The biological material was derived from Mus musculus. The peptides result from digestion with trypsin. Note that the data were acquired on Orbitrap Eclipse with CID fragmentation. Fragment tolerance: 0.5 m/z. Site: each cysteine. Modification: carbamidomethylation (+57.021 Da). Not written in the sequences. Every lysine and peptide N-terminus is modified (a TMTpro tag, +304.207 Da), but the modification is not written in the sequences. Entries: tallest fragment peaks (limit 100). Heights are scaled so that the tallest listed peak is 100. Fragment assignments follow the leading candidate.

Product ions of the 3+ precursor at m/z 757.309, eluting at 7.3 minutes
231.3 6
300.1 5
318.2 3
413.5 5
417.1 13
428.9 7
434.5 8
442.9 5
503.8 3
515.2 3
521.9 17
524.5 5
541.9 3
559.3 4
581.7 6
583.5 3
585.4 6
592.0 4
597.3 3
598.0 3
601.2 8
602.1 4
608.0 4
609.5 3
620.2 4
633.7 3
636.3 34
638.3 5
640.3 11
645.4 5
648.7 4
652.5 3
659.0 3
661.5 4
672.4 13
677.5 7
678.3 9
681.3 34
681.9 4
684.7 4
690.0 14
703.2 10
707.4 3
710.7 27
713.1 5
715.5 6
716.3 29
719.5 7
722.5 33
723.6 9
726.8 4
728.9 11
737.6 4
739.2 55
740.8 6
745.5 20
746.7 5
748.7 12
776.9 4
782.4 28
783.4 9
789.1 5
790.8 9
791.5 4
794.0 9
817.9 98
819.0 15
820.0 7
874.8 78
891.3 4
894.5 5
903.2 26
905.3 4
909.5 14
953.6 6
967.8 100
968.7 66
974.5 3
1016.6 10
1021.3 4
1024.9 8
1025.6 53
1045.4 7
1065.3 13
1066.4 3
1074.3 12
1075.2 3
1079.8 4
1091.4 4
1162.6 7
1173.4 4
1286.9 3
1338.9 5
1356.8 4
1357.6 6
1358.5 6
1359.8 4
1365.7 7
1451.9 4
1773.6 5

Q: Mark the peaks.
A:
| m/z | ion |
|---|---|
| 521.9 | y5 |
| 636.3 | y6 +N |
| 707.4 | y7 +A |
| 794.0 | y8 +S |
| 909.5 | y9 +D |
| 1065.3 | y10 +R |
| 681.3 | b9 2+ |
| 739.2 | b10 2+ +D |
| 782.4 | b11 2+ +S |
| 817.9 | b12 2+ +A |
| 874.8 | b13 2+ +N |
| 903.2 | b14 2+ +G |
| 967.8 | b15 2+ +E |
| 1025.6 | b16 2+ +D |
| 318.2 | y3-H2O |
| 672.4 | b9-H2O 2+ |
| 1016.6 | b16-H2O 2+ |
| 1074.3 | b17-H2O 2+ or b17-NH3 2+ |
| 1066.4 | y10 13C |

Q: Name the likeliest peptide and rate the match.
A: EPEEGEDDRDSANGEDDS
Confidence in the match: secure, 99%

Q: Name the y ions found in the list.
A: y5, y6, y7, y8, y9 and y10.